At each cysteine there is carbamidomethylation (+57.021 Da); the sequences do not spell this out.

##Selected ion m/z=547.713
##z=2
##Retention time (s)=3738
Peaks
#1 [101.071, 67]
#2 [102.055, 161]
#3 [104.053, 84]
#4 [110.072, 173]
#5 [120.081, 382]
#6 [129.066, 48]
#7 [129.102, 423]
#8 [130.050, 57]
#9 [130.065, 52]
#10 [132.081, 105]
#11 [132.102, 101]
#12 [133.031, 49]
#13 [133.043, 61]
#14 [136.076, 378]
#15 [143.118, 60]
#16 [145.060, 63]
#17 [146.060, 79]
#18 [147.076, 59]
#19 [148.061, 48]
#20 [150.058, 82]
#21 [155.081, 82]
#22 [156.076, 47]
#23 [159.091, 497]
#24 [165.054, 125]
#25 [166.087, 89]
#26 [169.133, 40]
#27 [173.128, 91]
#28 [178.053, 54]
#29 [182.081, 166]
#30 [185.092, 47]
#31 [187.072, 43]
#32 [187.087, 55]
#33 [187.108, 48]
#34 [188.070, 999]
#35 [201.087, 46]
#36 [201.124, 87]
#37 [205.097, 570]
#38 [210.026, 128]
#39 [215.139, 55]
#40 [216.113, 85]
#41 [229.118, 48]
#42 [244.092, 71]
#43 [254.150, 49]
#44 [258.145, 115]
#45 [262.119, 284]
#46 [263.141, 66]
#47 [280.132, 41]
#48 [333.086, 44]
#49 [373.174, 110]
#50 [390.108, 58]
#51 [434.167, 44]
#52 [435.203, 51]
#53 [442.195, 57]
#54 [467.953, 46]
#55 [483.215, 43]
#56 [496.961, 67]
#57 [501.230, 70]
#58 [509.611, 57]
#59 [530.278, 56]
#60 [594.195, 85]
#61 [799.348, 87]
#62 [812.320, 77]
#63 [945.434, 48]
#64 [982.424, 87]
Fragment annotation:
101.071,imm Q
133.043,imm C(cam)
145.060,b2
159.091,imm W
187.087,y1-H2O
205.097,y1
258.145,b3
262.119,y2
333.086,int. CDG
373.174,b4
390.108,int. CDGG
434.167,y4
483.215,b5-H2O
501.230,b5
594.195,y5
Peptide: SGLDQCDGGW 0.99
Mods: only the fixed ones
Calculated mass: 1093.4135 Da
Matched intensity: 28%
Bond coverage: 7 of 9
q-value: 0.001
From protein: Hyaluronan and proteoglycan link protein 2 (HAPLN2, Q9GZV7)
Residues: 285-294
Measured neutral mass: 1093.411 Da
Stretches of unproven order: S1-G2, D7-G8

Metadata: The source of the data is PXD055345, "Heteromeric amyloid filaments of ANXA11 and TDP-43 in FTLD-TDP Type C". The sample derives from Homo sapiens. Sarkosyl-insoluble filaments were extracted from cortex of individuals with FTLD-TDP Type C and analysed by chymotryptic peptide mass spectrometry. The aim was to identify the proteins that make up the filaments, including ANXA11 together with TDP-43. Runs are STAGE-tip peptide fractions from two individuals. Sample details: material: prefrontal cortex, sarkosyl-insoluble filament extract; clinical group: FTLD-TDP type C; extract: sarkosyl-insoluble, chymotrypsin digest; fraction: 1. Digestion enzyme: chymotrypsin. The mass spectrometer used was Q Exactive Plus, with HCD as the fragmentation method.